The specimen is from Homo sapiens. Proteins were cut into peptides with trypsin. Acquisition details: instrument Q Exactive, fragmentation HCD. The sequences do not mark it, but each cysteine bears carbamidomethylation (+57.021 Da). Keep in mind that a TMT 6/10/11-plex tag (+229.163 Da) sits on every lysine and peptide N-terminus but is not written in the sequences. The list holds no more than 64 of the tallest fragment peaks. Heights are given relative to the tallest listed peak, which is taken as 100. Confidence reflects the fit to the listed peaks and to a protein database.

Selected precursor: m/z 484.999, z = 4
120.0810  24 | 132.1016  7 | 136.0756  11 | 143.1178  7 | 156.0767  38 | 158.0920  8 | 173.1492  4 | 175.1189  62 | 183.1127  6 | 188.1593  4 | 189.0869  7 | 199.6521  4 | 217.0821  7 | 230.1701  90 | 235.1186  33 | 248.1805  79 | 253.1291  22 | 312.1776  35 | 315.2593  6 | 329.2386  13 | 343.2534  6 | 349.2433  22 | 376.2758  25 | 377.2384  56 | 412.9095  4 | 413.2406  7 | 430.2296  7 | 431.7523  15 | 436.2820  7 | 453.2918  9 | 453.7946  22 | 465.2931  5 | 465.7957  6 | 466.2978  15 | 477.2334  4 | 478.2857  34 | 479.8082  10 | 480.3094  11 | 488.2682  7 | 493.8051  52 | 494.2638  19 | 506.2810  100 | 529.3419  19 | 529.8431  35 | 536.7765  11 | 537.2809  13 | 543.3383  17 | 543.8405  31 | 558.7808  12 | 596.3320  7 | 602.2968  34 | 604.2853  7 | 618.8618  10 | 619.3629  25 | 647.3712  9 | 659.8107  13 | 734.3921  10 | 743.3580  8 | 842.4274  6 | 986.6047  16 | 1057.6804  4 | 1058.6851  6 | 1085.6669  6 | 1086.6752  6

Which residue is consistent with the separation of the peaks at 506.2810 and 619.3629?
The spacing comes out at 113.0819. That corresponds to leucine or isoleucine (L/I), residue mass 113.0841.

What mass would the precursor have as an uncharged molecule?
M = (m/z − 1.00728) × 4 = 1935.967 Da.

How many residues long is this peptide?
Residues: 13.

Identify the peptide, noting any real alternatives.
FELDSEQVRYEHR
Posterior probability: 0.99

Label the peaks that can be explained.
120.0810 immonium F, 136.0756 immonium Y, 158.0920 y_1-NH3, 175.1189 y_1, 189.0869 int. SE-CO, 217.0821 int. SE, 230.1701 tag ion, 312.1776 y_2, 349.2433 a_1, 377.2384 b_1, 430.2296 y_6^2, 478.2857 a_2, 488.2682 b_2-H2O, 494.2638 y_7^2, 506.2810 b_2, 558.7808 y_8^2, 602.2968 y_9^2, 604.2853 y_4, 619.3629 b_3, 659.8107 y_10^2, 734.3921 b_4, 743.3580 y_5-NH3, 842.4274 y_6-NH3